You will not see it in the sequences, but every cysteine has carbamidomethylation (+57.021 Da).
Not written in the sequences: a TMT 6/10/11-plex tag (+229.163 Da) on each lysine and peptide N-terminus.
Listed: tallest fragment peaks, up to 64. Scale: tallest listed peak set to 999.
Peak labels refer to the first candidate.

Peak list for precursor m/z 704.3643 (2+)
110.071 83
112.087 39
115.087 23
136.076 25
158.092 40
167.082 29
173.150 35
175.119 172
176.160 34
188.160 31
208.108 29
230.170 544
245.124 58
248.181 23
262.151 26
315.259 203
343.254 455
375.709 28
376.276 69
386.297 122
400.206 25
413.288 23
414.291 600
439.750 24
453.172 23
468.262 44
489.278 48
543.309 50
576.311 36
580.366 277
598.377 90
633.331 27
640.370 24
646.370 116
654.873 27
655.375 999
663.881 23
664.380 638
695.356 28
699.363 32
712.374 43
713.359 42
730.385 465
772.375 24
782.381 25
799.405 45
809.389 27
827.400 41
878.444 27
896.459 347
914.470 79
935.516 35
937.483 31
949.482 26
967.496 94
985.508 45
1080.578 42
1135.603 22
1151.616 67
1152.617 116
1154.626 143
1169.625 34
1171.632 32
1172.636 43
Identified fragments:
imm(R-NH3) 112.09
y1-NH3 158.09
y1 175.12
cleaved tag 230.17
y2-NH3 245.12
y2 262.15
a1 315.26
b1 343.25
a2 386.30
y9-H3PO4^2+ 400.21
b2 414.29
y5 489.28
y6 576.31
b4-H3PO4 580.37
y7 633.33
p-H3PO4^2+ 655.38
p-H2O^2+ 695.36
y8-H2O 712.37
y8-NH3 713.36
y8 730.39
y9-H3PO4 799.41
y10-H3PO4 896.46
b9-H3PO4 935.52
y11-H3PO4 967.50
Proposed peptide: LAPS[Phospho]PGSGGLSR
Posterior probability: 0.99
Mods: phosphorylation on S4; Elemental formula: C54[13C]4H100N16[15N]O21P; Theoretical neutral mass: 1406.7122 Da; Precursor mass error: +1.3 ppm; Bond coverage: 8 of 11; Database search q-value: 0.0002; Protein match: Zinc finger protein 516 (Zfp516, A0ABK0LHI7); Protein's organism: Rattus norvegicus; Observed mass: 1406.714 Da

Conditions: The origin of the sample is Rattus norvegicus. Experimental condition: strain: INS-1E; material: cell lysate; medium: Krebs-Ringer bicarbonate HEPES buffer; extract: TiO2 phosphopeptide-enriched; multiplexed conditions: high glucose 16.7 mM and low glucose 2.5 mM at 5, 30 and 60 min. The peptides come from proteins digested with trypsin. Spectrometer: LTQ Orbitrap Elite.